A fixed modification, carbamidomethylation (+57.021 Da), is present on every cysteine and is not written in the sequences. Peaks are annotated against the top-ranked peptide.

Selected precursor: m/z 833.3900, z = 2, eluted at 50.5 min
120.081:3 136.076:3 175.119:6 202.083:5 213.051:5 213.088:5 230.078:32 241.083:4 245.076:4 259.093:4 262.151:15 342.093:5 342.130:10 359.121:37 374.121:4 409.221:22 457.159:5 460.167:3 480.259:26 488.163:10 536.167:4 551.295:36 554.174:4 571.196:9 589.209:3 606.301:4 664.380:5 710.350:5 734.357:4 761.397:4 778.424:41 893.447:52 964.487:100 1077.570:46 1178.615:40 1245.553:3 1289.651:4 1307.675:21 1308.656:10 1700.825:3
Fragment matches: y1 at 175.119; y2 at 262.151; y3 at 409.221; y4 at 480.259; y5 at 551.295; y6 at 664.380; y7 at 778.424; y8 at 893.447; y9 at 964.487; y10 at 1077.570; y11 at 1178.615; y12 at 1307.675; b2 at 230.078; b3 at 359.121; b4 at 488.163; b5 at 589.209; y7-NH3 at 761.397; y12-H2O at 1289.651; y13-NH3++ at 710.350; b2-NH3 at 213.051; b3-NH3 at 342.093; b5-H2O at 571.196; a2 at 202.083; a4 at 460.167; int EE-H2O at 241.083; int DE at 245.076; int EE at 259.093; int DEE at 374.121; immonium F at 120.081
Possible sequences:
#1 NDEETLADNIAAFSR 0.99
Chemical formula: C69H108N20O28
Calculated monoisotopic mass: 1664.7642 Da
Share of listed intensity explained: 91%
Bond coverage: 13 of 14
Taxon: Homo sapiens
Neutral mass: 1664.765 Da

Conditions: Sampled organism(s): Homo sapiens. Precursor fragmentation: HCD.